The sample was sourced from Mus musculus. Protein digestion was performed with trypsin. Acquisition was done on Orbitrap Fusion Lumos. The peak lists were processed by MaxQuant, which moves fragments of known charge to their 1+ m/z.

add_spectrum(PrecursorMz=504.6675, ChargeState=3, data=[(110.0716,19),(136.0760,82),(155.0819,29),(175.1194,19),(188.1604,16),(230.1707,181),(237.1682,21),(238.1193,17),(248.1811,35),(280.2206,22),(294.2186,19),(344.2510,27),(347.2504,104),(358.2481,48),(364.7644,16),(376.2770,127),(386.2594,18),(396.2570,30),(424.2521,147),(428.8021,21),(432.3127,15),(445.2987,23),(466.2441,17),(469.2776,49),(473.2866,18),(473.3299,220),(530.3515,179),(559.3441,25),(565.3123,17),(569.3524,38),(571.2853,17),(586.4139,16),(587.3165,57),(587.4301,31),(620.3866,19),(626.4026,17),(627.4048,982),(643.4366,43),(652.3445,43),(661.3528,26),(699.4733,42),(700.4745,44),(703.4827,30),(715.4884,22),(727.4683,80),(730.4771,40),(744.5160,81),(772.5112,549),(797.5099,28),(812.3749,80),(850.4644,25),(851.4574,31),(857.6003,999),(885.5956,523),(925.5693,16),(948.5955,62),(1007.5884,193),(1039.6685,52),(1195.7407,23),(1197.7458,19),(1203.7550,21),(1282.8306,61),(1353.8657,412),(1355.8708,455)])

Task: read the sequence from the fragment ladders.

The precursor appears at m/z 504.6675 with charge 3+; its neutral mass is 1510.981 Da.

Here is the y series, read from the C-terminus and starting from water plus a proton (19.018):
y1 376.2770: +357.2592 = K(+229.16)
y2 473.3299: +97.0529 = P
y3 530.3515: +57.0216 = G
y4 627.4048: +97.0533 = P
y6 797.5099: +170.1051 = possibly A + V, or G + L/I
y7 925.5693: +128.0594 = Q
What remains between the final y ion and the whole peptide (MH+)? 586.42 = K(+229.16) with the terminal +229.16

b series | from N-terminus | start H+ (1.007):
b1 587.4301: +586.4228 = K(+229.16) with the terminal +229.16
b2 715.4884: +128.0583 = Q
b3 772.5112: +57.0228 = G
b4 885.5956: +113.0844 = L/I
b6 1039.6685: +154.0729 = possibly G + P
From the last b ion to the whole peptide (MH+ - H2O): 454.31 = possibly K(+229.16) + P

The sequence assigned to this spectrum is (tmt)-K(tmt)QGIPGPK(tmt), and its computed mass is 1510.980 Da. Caveat: nothing in these steps tells L from I.

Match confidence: secure
Fragment annotation: 155.08 = int PG, 230.17 = intact tag, 237.17 = y2++, 294.22 = b1++, 358.25 = b2++, 376.28 = y1, 473.33 = y2, 530.35 = y3, 587.43 = b1, 627.40 = y4, 715.49 = b2, 744.52 = a3, 772.51 = b3, 797.51 = y6, 857.60 = a4, 885.60 = b4, 925.57 = y7, 1039.67 = b6